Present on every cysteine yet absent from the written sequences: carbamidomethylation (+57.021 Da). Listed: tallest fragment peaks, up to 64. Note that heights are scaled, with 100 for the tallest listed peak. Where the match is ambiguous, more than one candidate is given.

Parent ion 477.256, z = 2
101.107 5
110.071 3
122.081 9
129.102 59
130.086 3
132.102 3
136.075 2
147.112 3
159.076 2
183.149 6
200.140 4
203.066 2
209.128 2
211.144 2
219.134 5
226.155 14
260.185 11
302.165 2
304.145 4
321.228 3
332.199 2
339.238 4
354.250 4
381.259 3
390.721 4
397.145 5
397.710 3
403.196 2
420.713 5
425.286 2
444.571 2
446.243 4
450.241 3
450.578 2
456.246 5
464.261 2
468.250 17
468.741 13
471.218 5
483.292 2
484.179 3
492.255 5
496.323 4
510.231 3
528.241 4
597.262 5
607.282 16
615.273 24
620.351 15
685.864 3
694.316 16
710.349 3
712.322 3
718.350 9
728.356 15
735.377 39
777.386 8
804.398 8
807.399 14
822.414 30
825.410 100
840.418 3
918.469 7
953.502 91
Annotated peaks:
mz,ion
132.102,y1+
471.218,y4+
528.241,y5+
615.273,y6+
712.322,y7+
825.410,y8+
339.238,b3+
483.292,b5+
620.351,b6+
822.414,b8+
510.231,y5-H2O+
597.262,y6-H2O+
694.316,y7-H2O+
807.399,y8-H2O+
321.228,b3-H2O+
302.165,b6-NH3++
804.398,b8-H2O+
403.196,b8-NH3++
101.107,a1+
468.250,precursor-H2O++
468.741,precursor-NH3++
953.502,precursor+
183.149,LP-CO internal
203.066,SD internal
211.144,LP internal
397.145,GHSD internal
110.071,immonium H
Call: KLPSGHSDL - tentative; KLPSGHDSL - tentative

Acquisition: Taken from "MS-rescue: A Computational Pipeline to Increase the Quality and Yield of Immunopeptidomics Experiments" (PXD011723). The sample was prepared from Homo sapiens. Measurement was carried out with no protease digestion. Mass spectrometer used: Orbitrap Fusion Lumos.